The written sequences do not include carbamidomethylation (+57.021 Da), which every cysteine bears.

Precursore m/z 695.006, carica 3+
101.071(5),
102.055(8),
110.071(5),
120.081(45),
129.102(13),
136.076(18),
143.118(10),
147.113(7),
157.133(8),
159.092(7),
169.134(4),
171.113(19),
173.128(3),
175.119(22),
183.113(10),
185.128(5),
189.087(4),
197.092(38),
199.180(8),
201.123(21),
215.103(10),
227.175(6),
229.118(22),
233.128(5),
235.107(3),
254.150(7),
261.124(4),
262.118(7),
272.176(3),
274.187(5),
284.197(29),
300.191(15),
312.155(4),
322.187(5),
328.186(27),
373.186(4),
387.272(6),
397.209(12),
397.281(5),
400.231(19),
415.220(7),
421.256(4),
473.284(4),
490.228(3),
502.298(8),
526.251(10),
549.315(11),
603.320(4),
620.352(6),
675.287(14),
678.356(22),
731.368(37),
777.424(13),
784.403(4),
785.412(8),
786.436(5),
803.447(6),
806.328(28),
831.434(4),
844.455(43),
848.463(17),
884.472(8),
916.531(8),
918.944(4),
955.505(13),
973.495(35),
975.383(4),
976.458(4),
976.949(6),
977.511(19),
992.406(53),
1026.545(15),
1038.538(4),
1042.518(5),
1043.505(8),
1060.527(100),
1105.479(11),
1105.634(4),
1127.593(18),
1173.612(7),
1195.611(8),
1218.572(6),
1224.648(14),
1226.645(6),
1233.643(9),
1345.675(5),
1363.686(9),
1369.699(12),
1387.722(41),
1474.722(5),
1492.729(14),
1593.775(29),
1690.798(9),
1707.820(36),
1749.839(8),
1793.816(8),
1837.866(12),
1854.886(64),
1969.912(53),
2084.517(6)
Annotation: {"175.119": "y1+ +R", "322.187": "y2+ +F", "421.256": "y3+ +V", "549.315": "y4+ +Q", "678.356": "y5+ +E", "777.424": "y6+ +V", "848.463": "y7+ +A", "977.511": "y8+ +E", "1363.686": "y11+ +EEK", "1492.729": "y12+ +E", "1593.775": "y13+ +T", "1707.820": "y14+ +N", "1854.886": "y15+ +F", "1969.912": "y16+ +D", "229.118": "b2+ +LD", "490.228": "b4+ +FN", "831.434": "y7-NH3+", "1345.675": "y11-H2O+", "1474.722": "y12-H2O+", "1690.798": "y14-NH3+", "1837.866": "y15-NH3+", "918.944": "y15-H2O++", "976.458": "y16-H2O++", "976.949": "y16-NH3++", "201.123": "a2+", "101.071": "Q immonium", "102.055": "E immonium", "120.081": "F immonium"}
ID: LDFNTEEEKEAVEQVFR [confident]
Modifications: none | Calculated mass: 2081.9906 Da | Share of listed intensity explained: 34% | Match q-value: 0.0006 | Measured neutral mass: 2081.996 Da | Order not fixed by the main ion series: E7-K9

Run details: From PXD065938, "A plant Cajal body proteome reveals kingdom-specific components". Species: Nicotiana benthamiana. Conditions of this sample: material: leaf nuclear fractions and isolated Cajal bodies; extract: fluorescence-activated sorted nuclei and particles, crosslink reversed; method: label-free, Orbitrap Exploris 480, top20 HCD; pooled peak list. Proteolysis was carried out with trypsin. Multiply charged fragments may be listed at their singly charged m/z, since the data were charge-deconvoluted.